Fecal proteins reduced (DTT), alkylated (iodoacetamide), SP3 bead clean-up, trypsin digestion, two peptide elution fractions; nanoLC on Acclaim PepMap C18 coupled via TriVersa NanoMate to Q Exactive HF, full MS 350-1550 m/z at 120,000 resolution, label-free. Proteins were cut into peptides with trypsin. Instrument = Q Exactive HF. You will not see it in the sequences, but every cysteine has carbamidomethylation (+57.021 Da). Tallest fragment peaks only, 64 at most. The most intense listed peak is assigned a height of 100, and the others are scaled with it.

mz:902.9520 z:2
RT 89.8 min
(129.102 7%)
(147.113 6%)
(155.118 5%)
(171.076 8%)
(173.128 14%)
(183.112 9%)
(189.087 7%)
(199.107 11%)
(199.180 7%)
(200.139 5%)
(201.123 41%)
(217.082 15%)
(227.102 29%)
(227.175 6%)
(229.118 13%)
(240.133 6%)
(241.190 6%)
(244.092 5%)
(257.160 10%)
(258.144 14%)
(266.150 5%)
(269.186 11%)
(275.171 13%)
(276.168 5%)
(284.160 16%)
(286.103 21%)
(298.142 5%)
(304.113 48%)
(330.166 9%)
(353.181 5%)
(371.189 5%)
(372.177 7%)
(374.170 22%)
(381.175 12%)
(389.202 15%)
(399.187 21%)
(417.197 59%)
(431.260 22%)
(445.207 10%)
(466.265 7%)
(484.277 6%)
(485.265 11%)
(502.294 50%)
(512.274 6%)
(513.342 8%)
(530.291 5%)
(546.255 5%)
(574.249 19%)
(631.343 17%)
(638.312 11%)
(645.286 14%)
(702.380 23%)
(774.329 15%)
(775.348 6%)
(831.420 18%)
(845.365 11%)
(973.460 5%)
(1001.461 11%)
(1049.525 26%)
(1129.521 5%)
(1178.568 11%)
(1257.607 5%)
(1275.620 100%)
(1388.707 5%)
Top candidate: LSTDLPEFAEAEAGVQK - 0.99
Mods: none
Formula: C79H125N19O29
Cleavages seen: 12 of 16
Measured neutral mass: 1803.889 Da
Order taken from the database: L1-S2, T3-D4, F8-A9, G14-V15
Labelled peaks: 129.102 = y(1)-H2O, 147.113 = y(1), 171.076 = internal ST-H2O, 173.128 = a(2), 183.112 = b(2)-H2O, 189.087 = internal ST, 199.107 = internal PE-CO, 201.123 = b(2), 217.082 = internal TD, 227.102 = internal PE, 229.118 = internal DL, 257.160 = y(2)-H2O, 258.144 = y(2)-NH3, 275.171 = y(2), 284.160 = b(3)-H2O, 286.103 = internal STD-H2O, 304.113 = internal STD, 330.166 = internal TDL, 374.170 = internal PEF, 389.202 = a(4), 399.187 = b(4)-H2O, 417.197 = b(4), 431.260 = y(4), 445.207 = internal PEFA, 502.294 = y(5), 512.274 = b(5)-H2O, 574.249 = internal PEFAE, 631.343 = y(6), 638.312 = y(12)^2, 645.286 = internal PEFAEA, 702.380 = y(7), 831.420 = y(8), 1049.525 = y(10), 1178.568 = y(11), 1257.607 = y(12)-H2O, 1275.620 = y(12), 1388.707 = y(13)